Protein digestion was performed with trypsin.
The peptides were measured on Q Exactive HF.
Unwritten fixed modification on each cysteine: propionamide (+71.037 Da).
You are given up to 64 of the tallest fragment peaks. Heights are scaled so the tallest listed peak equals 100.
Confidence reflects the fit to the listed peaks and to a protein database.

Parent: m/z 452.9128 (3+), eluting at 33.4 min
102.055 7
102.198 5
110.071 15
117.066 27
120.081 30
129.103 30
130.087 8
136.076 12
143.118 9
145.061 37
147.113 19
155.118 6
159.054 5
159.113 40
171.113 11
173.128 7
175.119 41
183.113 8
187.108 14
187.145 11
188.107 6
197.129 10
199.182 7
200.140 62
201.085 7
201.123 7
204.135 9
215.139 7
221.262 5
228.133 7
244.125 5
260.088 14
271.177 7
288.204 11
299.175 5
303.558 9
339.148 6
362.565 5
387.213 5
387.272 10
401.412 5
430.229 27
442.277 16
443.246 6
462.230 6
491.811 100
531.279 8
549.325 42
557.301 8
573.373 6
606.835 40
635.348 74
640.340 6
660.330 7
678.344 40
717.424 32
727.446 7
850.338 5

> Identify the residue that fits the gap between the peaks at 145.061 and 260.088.
Gap of 115.027 observed, consistent with residue mass 115.027 for aspartate (D).

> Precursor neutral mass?
It is 1355.717 Da, since (m/z − 1.00728) × 3 gives that value.

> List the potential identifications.
SGDDVRGPSVVLR
Confidence: very high, 99%
Could also be: none close

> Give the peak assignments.
491.811 [y9²⁺]; 635.348 [y12²⁺]; 549.325 [y10²⁺]; 175.119 [y1]; 606.835 [y11²⁺]; 159.113 [int(SV-CO)]; 145.061 [b2]; 117.066 [a2]; 442.277 [y8²⁺]; 187.108 [int(SV)]; 260.088 [b3]; 288.204 [y2]; 387.272 [y3]; 727.446 [y7]; 271.177 [y2-NH3]; 573.373 [y5]

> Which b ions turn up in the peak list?
b2 and b3.

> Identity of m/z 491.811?
At m/z 491.811 the ion is y9²⁺, which denotes the last 9 residues (VRGPSVVLR), charge 2+.

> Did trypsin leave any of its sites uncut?
1; cleavage was missed after R6.

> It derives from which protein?
Collagen alpha-3(VI) chain (COL6A3, E1BB91), residues 1143 to 1155.